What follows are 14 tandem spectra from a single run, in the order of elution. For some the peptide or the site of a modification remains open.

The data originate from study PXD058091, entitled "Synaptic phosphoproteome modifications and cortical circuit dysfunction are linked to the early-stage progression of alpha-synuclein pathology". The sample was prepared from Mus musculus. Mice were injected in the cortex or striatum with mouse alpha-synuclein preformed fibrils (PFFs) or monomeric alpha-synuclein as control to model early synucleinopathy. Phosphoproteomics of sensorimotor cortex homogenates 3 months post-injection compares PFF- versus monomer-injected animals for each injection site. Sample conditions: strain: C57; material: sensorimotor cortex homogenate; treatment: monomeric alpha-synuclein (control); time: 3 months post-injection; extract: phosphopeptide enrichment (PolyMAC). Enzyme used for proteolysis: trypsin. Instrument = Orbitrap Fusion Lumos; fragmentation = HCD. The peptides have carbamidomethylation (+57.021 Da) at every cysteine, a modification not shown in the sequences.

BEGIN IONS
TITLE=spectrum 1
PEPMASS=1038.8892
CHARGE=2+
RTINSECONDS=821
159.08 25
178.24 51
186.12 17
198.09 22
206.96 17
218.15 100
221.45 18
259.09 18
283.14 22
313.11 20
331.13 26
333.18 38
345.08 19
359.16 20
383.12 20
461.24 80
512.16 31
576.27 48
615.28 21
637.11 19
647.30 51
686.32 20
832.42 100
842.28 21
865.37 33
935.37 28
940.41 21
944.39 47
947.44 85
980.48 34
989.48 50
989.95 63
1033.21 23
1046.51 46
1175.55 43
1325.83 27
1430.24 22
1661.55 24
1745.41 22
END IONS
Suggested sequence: GTGDCS[Phospho]DEEVDGKADGADAK
Reliability: confident, 98%
Next best: none close
Mods: phosphorylation on S6
Formula: C76H122N23O41PS
Calculated mass: 2075.7627 Da
Cleavages seen: 11 of 19
Protein match: Myosin-9 (Myh9, Q8VDD5)
Species: Mus musculus
Fragment annotation: b2 159.08, int(GK) 186.12, b3-H2O 198.09, y2 218.15, int(EE) 259.09, b4-H2O 313.11, b4 331.13, y3 333.18, y5 461.24, y6 576.27, y7 647.30, y9 832.42, y10 947.44, y11 1046.51, y12 1175.55

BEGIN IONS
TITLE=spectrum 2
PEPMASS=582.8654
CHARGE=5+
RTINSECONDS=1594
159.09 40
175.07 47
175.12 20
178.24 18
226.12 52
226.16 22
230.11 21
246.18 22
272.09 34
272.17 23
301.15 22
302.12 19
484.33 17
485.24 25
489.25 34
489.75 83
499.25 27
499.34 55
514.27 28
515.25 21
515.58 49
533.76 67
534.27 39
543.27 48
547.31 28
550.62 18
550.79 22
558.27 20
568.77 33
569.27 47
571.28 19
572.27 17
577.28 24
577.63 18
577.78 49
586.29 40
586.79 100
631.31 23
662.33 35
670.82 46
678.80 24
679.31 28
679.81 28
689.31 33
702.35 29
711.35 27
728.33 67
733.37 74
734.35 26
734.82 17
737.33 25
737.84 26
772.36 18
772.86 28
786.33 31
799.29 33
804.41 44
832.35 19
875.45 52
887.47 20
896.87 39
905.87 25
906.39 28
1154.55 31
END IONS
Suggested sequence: KAEGAGT[Phospho]EEEGTPKESEPQAAADATEVK
Reliability: likely, 75%
Next best: KAEGAGTEEEGT[Phospho]PKESEPQAAADATEVK (unlikely, 10%)
These differ only in where the modification sits.
Protein match: Brain acid soluble protein 1 (Basp1, Q91XV3)
Species: Mus musculus
Fragment annotation for the leading candidate: y2 246.18, b6 514.27, y5 547.31, y11^2 550.79, y6 662.33, p^4 728.33, y7 733.37, y8 804.41, b16-H2O^2 832.35, y9 875.45, b17-H2O^2 896.87, b17^2 905.87

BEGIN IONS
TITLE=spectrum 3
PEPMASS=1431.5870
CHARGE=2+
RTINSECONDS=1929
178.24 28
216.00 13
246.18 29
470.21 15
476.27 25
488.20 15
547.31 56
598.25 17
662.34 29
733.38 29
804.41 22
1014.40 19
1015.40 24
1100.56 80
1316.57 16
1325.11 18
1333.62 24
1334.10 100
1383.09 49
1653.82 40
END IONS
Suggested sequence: AEGAGTEEEGT[Phospho]PKES[Phospho]EPQAAADATEVK
Reliability: likely, 75%
Next best: AEGAGT[Phospho]EEEGTPKES[Phospho]EPQAAADATEVK (unlikely, 10%)
These differ only in where the modification sits.
Protein match: Brain acid soluble protein 1 (Basp1, Q91XV3)
Species: Mus musculus
Fragment annotation for the leading candidate: y2 246.18, y4 476.27, y5 547.31, b7-H2O 598.25, y6 662.34, y7 733.38, y8 804.41, b11-H3PO4 1014.40, b11-H3PO4 isotope 1015.40, y11 1100.56

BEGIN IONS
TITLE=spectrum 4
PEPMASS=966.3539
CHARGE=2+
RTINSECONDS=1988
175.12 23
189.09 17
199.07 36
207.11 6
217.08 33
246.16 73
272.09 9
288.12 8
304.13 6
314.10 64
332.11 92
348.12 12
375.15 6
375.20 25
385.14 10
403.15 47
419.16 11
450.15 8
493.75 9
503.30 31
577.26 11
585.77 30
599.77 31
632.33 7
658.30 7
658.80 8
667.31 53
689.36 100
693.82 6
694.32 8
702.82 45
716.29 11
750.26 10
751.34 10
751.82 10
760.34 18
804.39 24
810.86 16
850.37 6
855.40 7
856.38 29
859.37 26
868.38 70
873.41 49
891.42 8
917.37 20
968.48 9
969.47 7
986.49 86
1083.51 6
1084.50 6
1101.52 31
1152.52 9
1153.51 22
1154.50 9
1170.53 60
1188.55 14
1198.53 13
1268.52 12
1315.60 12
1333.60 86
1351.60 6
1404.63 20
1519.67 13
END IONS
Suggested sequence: DTDAYS[Phospho]DLS[Phospho]DGEKEAR
Reliability: confident, 98%
Next best: none close
Mods: phosphorylation on S6 and phosphorylation on S9
Formula: C71H112N20O39P2
Calculated mass: 1930.6871 Da
Cleavages seen: 10 of 15
Protein match: Protein FAM131B (Fam131b, Q3TY60)
Species: Mus musculus
Fragment annotation: y1 175.12, a2 189.09, b2-H2O 199.07, b2 217.08, y2 246.16, int(TDA) 288.12, b3-H2O 314.10, b3 332.11, a4 375.15, y3 375.20, b4-H2O 385.14, b4 403.15, y9-H3PO4^2 493.75, y4 503.30, y5 632.33, y6 689.36, y12-H3PO4^2 716.29, b7-H3PO4 750.26, y13-H3PO4^2 751.82, y7 804.39, y8-H3PO4 873.41, p-H3PO4^2 917.37, y9-H3PO4 986.49, y10-H3PO4 1101.52, y11-H3PO4 1268.52

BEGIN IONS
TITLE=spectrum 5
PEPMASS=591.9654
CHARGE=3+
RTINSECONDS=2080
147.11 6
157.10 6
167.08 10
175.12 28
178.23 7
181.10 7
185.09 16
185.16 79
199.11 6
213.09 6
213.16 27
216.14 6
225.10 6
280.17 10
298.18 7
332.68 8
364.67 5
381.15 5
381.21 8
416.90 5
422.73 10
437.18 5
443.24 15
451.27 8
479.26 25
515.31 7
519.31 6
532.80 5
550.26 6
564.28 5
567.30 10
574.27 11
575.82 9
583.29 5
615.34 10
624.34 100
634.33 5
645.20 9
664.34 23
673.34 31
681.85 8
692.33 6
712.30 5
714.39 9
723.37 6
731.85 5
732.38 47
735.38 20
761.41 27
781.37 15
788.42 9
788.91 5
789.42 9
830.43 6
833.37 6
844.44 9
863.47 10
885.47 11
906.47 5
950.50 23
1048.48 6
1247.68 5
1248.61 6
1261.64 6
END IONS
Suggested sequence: VITDPSLSKTDS[Phospho]FKR
Reliability: confident, 98%
Next best: none close
Mods: phosphorylation on S12
Formula: C74H125N20O28P
Calculated mass: 1772.8710 Da
Cleavages seen: 6 of 14
Protein match: Dual E2 ubiquitin-conjugating enzyme/E3 ubiquitin-protein ligase BIRC6 (Birc6, O88738)
Species: Mus musculus
Fragment annotation: int(PS-CO) 157.10, int(PS-H2O) 167.08, y1 175.12, int(PS) 185.09, a2 185.16, int(DP) 213.09, b2 213.16, int(SK) 216.14, int(PSL-H2O) 280.17, int(PSL) 298.18, y4-H3PO4 519.31, y10-H3PO4^2 575.82, y11-H3PO4^2 624.34, y5-H3PO4 634.33, y11^2 673.34, y12-H3PO4^2 681.85, y13-H3PO4^2 732.38, y6-H3PO4 735.38, y13^2 781.37, y14-H3PO4^2 788.91, y6 833.37, y7-H3PO4 863.47, y8-H3PO4 950.50, y8 1048.48, y11-H3PO4 1247.68, y10 1248.61

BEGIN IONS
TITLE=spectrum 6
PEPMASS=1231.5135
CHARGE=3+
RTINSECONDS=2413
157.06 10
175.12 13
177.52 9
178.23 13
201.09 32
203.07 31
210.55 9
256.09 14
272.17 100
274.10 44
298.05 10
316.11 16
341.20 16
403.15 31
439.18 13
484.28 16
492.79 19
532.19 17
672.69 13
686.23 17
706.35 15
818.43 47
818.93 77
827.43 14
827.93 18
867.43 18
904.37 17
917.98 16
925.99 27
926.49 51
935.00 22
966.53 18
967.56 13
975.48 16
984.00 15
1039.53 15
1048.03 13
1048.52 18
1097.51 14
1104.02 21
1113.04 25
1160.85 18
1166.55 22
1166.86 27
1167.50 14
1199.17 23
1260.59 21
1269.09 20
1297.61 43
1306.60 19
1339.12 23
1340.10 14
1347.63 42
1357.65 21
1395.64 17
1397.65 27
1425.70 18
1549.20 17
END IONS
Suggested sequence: SDAEEDGVTGS[Phospho]QDEEDSKPKAEEDEILNRS[Phospho]PR
Reliability: possible, 50%
Next best: SDAEEDGVT[Phospho]GSQDEEDSKPKAEEDEILNRS[Phospho]PR (unlikely, 35%)
These differ only in where the modification sits.
Protein match: Calnexin (Canx, P35564)
Species: Mus musculus
Fragment annotation for the leading candidate: y1 175.12, b2 203.07, b3-H2O 256.09, y2 272.17, b3 274.10, y3-H3PO4 341.20, b4 403.15, y3 439.18, b5 532.19, b7-H2O 686.23, y14-H3PO4^2 818.43, y14-H3PO4^2 isotope 818.93, y14^2 867.43, b9 904.37, y16-H3PO4^2 925.99, y16-H3PO4^2 isotope 926.49, y8-H3PO4 966.53, y18-H3PO4^2 1048.03

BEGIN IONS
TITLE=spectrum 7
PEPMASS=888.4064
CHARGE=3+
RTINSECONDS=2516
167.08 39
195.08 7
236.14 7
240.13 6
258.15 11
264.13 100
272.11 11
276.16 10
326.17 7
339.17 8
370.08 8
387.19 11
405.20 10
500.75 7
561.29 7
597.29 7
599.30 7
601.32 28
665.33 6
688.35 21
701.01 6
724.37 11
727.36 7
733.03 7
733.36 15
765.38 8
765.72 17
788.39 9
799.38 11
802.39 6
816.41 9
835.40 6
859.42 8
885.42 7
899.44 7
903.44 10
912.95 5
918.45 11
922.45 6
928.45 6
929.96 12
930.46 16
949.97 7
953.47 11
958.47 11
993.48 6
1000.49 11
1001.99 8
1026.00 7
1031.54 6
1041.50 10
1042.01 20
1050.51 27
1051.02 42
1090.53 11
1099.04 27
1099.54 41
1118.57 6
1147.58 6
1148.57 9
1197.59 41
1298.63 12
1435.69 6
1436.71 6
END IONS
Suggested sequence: MAS[Phospho]PPPSGPPSAAHTPFHQSPVEEK
Reliability: confident, 99%
Next best: none close
Mods: phosphorylation on S3
Formula: C114H172N31O39PS
Calculated mass: 2662.1887 Da
Cleavages seen: 15 of 24
Protein match: Microtubule-associated protein 1A (Map1a, Q9QYR6)
Species: Mus musculus
Fragment annotation: y2-H2O 258.15, b3-H3PO4 272.11, y2 276.16, int(PVE) 326.17, int(PPSG) 339.17, b3 370.08, y3-H2O 387.19, y3 405.20, y10^2 599.30, y5 601.32, y6 688.35, y22^3 765.38, y22^3 isotope 765.72, y7-NH3 799.38, y7 816.41, y17^2 929.96, y17^2 isotope 930.46, y18-NH3^2 949.97, y8 953.47, y18^2 958.47, y19-NH3^2 993.48, y19^2 1001.99, y20-H2O^2 1041.50, y20-NH3^2 1042.01, y20^2 1050.51, y20^2 isotope 1051.02, y21-NH3^2 1090.53, y21^2 1099.04, y21^2 isotope 1099.54, y22^2 1147.58, y10 1197.59, y11 1298.63, y12 1435.69

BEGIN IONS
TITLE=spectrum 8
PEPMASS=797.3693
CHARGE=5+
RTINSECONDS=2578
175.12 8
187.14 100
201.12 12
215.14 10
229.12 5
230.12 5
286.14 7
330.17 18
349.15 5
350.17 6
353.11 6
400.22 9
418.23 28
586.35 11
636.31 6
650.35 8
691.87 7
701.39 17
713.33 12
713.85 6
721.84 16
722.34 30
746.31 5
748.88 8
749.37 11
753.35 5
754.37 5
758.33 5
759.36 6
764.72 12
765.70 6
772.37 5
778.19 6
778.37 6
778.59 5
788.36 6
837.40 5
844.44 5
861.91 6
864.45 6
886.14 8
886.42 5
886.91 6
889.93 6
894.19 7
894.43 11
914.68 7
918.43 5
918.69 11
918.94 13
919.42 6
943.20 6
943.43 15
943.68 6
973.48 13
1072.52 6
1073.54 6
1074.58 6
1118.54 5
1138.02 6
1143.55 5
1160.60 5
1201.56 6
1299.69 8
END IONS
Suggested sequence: TIDLGAAAHYTGDKAS[Phospho]PDQNASTHT[Phospho]PQSSAKPSVPSSK
Reliability: unlikely, 30%
Next best: TIDLGAAAHYTGDKASPDQNAS[Phospho]THT[Phospho]PQSSAKPSVPSSK (unlikely, 10%)
These differ only in where the modification sits.
Fragment annotation for the leading candidate: a2 187.14, b2 215.14, int(DLG) 286.14, b3 330.17, y4-H2O 400.22, y4 418.23, y13^2 650.35, y14-H3PO4^2 691.87, y7 701.39, y11 1074.58, y13 1299.69

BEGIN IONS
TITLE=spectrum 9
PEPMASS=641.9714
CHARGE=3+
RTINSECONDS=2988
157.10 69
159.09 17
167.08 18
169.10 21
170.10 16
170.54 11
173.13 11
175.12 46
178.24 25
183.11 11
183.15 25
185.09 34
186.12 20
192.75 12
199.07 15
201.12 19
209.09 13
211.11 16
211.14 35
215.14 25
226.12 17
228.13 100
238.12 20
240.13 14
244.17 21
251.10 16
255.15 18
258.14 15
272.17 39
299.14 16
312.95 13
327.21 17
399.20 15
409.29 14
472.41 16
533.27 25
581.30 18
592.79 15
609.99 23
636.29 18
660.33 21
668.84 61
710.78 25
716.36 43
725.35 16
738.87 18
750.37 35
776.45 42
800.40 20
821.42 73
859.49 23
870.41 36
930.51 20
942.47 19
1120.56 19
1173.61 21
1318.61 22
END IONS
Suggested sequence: INVYYNEAT[Phospho]GGKYVPR
Reliability: confident, 99%
Next best: none close
Mods: phosphorylation on T9
Formula: C84H127N22O28P
Calculated mass: 1922.8928 Da
Cleavages seen: 7 of 15
Protein match: Tubulin beta-4B chain (Tubb4b, P68372)
Species: Mus musculus
Fragment annotation: y1 175.12, y3^2 186.12, b2-NH3 211.11, b2 228.13, y2-NH3 255.15, y2 272.17, b3 327.21, y11^2 636.29, y12-H3PO4^2 668.84, y13-H3PO4^2 750.37, y7 776.45, y8-H3PO4 859.49, y9-H3PO4 930.51, y11-H3PO4 1173.61

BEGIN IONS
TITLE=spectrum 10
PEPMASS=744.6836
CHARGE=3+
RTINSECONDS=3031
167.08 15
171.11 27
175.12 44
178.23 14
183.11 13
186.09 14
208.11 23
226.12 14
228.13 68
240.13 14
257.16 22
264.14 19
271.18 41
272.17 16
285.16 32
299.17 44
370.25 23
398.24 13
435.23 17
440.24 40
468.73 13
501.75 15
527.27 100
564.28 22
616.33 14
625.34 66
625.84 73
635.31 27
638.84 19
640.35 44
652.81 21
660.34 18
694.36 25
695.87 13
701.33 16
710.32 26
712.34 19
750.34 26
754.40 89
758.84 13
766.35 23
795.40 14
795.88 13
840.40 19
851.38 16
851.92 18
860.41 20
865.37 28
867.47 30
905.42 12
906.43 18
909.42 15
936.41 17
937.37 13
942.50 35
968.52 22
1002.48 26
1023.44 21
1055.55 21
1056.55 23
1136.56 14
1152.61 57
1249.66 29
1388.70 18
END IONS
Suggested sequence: LGGAVEDSSS[Phospho]PPSTLNLSGAHR
Reliability: likely, 65%
Next best: LGGAVEDS[Phospho]SSPPSTLNLSGAHR (unlikely, 20%); LGGAVEDSS[Phospho]SPPSTLNLSGAHR (unlikely, 15%)
These differ only in where the modification sits.
Protein match: Caytaxin (Atcay, Q8BHE3)
Species: Mus musculus
Fragment annotation for the leading candidate: b2 171.11, y1 175.12, int(GGA) 186.09, b3 228.13, y5^2 264.14, a4 271.18, int(GGAV) 285.16, b4 299.17, a5 370.25, b5 398.24, y4 440.24, y5 527.27, y12-H2O^2 616.33, y12^2 625.34, y12^2 isotope 625.84, y6 640.35, y7 754.40, y8 867.47, y9 968.52, y10 1055.55, y10 isotope 1056.55, y11 1152.61, y12 1249.66

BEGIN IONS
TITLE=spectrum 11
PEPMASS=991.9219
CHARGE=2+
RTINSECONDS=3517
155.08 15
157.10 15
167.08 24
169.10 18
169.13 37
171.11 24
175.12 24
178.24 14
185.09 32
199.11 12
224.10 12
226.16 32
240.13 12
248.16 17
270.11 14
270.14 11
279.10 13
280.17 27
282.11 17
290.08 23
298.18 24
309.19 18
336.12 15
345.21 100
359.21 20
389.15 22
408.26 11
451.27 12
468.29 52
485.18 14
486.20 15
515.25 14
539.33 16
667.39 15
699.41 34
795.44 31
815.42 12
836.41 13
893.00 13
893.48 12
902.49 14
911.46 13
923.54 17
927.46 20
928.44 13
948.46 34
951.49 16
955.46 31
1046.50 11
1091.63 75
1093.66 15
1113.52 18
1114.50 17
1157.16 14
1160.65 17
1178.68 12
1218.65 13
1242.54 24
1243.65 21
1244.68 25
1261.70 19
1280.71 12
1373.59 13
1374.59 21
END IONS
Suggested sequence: VDPSLMEDS[Phospho]DDGPSLPTK
Reliability: likely, 80%
Next best: VDPSLMEDSDDGPS[Phospho]LPTK (unlikely, 5%)
These differ only in where the modification sits.
Protein match: Protein RER1 (Rer1, Q9CQU3)
Species: Mus musculus
Fragment annotation for the leading candidate: y2 248.16, y3 345.21, y7 699.41, y9-H2O 911.46, y11-H3PO4 1113.52, y12-H3PO4 1242.54, y13-H3PO4 1373.59, y13-H3PO4 isotope 1374.59

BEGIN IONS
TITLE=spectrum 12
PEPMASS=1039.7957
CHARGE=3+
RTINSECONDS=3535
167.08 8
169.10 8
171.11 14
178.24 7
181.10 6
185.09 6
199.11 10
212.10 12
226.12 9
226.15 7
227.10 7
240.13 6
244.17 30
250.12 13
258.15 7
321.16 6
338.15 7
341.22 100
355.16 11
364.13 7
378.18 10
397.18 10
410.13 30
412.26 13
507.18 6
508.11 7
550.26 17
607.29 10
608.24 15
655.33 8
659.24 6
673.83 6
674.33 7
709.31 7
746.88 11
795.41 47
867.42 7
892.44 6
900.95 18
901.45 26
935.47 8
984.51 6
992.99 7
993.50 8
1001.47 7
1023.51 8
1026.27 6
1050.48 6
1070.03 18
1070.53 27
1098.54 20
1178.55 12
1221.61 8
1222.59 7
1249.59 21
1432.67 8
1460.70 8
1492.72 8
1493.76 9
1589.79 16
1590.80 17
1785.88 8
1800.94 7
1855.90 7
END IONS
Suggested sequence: [Gln->pyro-Glu]-QNS[Phospho]DPTSEGPGPSPNPPSWVRPDNEAPPK
Reliability: probable, 95%
Next best: none close
Mods: cyclisation to pyroglutamate on the N-terminus and phosphorylation on S3
Formula: C131H194N37O50P
Calculated mass: 3116.3513 Da
Cleavages seen: 13 of 28
Protein match: Misshapen-like kinase 1 (Mink1, Q9JM52)
Species: Mus musculus
Fragment annotation: int(PS-H2O) 167.08, int(AP) 169.10, y3^2 171.11, int(PT-H2O) 181.10, int(PS) 185.09, int(PT) 199.11, int(PN) 212.10, y2-H2O 226.15, y2 244.17, y3 341.22, b4-H3PO4 410.13, y4 412.26, b5-H3PO4 507.18, b4 508.11, int(PGPSPN) 550.26, b6-H3PO4 608.24, y6 655.33, y13^2 746.88, y14^2 795.41, y8 867.42, y16-NH3^2 892.44, y16^2 900.95, y16^2 isotope 901.45, y17-H2O^2 935.47, y18^2 992.99, y9 1023.51, y20^2 1070.03, y20^2 isotope 1070.53, y21^2 1098.54, y14 1589.79, y14 isotope 1590.80

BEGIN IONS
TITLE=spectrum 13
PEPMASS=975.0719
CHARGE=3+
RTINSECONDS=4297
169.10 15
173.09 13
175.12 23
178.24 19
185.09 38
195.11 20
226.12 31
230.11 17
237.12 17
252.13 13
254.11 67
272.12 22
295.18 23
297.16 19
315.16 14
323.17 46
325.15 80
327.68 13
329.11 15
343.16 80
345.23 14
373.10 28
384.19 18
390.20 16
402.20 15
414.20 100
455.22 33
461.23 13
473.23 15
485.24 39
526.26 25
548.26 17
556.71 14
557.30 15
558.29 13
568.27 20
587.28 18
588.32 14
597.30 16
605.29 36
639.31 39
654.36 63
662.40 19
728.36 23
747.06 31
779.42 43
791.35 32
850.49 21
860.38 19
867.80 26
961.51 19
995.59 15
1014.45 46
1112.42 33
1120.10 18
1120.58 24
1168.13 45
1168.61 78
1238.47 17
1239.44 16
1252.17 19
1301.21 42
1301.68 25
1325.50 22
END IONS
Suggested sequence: [Acetyl]-AASAAATAAASAATAASAASGS[Phospho]PGS[Phospho]GEGSAGGEK
Reliability: likely, 75%
Next best: [Acetyl]-AASAAATAAAS[Phospho]AATAASAASGSPGS[Phospho]GEGSAGGEK (unlikely, 10%)
These differ only in where the modification sits.
Protein match: Transcription intermediary factor 1-beta (Trim28, Q62318)
Species: Mus musculus
Fragment annotation for the leading candidate: int(AT) 173.09, b2 185.09, int(ASA) 230.11, b3-H2O 254.11, b3 272.12, y3-H2O 315.16, b4-H2O 325.15, b4 343.16, y4 390.20, b5 414.20, y5 461.23, b6 485.24, y6 548.26, y12^2 556.71, b7-H2O 568.27, y7-H2O 587.28, y7 605.29, b8-H2O 639.31, b9 728.36, y9 791.35, y10-H3PO4 860.38, y12-H3PO4 1014.45, y12 1112.42, y14-H3PO4 1238.47, y15-H3PO4 1325.50

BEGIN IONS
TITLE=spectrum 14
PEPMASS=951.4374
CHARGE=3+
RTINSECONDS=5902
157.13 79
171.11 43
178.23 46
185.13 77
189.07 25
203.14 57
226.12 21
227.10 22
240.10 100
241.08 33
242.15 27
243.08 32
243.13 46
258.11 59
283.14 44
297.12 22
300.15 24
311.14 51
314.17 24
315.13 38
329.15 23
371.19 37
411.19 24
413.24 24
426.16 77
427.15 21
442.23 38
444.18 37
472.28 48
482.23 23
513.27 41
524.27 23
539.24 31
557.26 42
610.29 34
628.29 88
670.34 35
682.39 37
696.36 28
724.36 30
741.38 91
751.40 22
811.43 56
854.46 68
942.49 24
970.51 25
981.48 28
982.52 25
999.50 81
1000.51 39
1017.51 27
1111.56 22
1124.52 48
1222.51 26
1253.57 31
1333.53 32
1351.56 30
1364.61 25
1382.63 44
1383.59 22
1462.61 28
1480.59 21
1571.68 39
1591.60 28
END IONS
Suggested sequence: AIEQADLLQEEDES[Phospho]PRSVLEEMGLA
Reliability: likely, 65%
Next best: AIEQADLLQEEDESPRS[Phospho]VLEEMGLA (unlikely, 25%)
These differ only in where the modification sits.
Protein match: AP-1 complex subunit sigma-1A (Ap1s1, P61967)
Species: Mus musculus
Fragment annotation for the leading candidate: a2 157.13, b2 185.13, y2 203.14, y3-H2O 242.15, int(ADL) 300.15, int(EQA-H2O) 311.14, b3 314.17, int(QAD) 315.13, int(EQA) 329.15, int(IEQ) 371.19, int(ADLL) 413.24, b4 442.23, int(EQAD) 444.18, b5 513.27, b6-H2O 610.29, b6 628.29, int(PRSVLE) 682.39, b7 741.38, b8 854.46, b9 982.52, b10 1111.56, y24-NH3^2 1382.63